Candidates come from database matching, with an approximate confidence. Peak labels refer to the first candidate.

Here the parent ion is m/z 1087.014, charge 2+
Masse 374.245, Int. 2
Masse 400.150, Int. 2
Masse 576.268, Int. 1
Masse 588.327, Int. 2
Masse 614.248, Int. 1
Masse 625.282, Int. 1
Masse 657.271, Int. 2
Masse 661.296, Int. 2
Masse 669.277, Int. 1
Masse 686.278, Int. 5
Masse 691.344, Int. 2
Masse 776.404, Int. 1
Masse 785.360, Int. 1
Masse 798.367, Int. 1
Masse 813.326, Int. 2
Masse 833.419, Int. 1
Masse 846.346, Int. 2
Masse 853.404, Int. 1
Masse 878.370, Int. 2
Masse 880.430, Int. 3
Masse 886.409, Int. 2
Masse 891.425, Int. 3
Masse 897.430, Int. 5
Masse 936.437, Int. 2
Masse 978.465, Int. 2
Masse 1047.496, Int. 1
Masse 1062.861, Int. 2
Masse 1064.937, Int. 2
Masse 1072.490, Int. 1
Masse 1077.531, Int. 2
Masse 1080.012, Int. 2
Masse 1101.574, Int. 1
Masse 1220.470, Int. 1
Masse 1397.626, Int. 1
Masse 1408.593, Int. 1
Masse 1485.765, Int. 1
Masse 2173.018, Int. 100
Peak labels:
776.404 y6
891.425 y7 +D
614.248 b5
897.430 b8 +AVL
1397.626 b13
936.437 b9-H2O
2173.018 precursor
Best hit: TYYEGAVLGQEADPNNLYR
Confidence in the match: 0.60

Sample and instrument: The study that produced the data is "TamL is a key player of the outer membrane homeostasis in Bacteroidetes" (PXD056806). Material from Flavobacterium johnsoniae was analysed. The study asks what the TamA-like lipoprotein TamL does in the Bacteroidota Flavobacterium johnsoniae, using an IPTG-controlled TamL depletion strain. Cells were grown with IPTG (TamL expressed) or without it (TamL depleted), and outer membrane fractions and outer membrane vesicles were compared by label-free proteomics, with lipidomics and pull-downs as further analyses. Sample details: medium: CYE medium. Protein digestion was performed with trypsin. The peptides were measured on timsTOF Pro.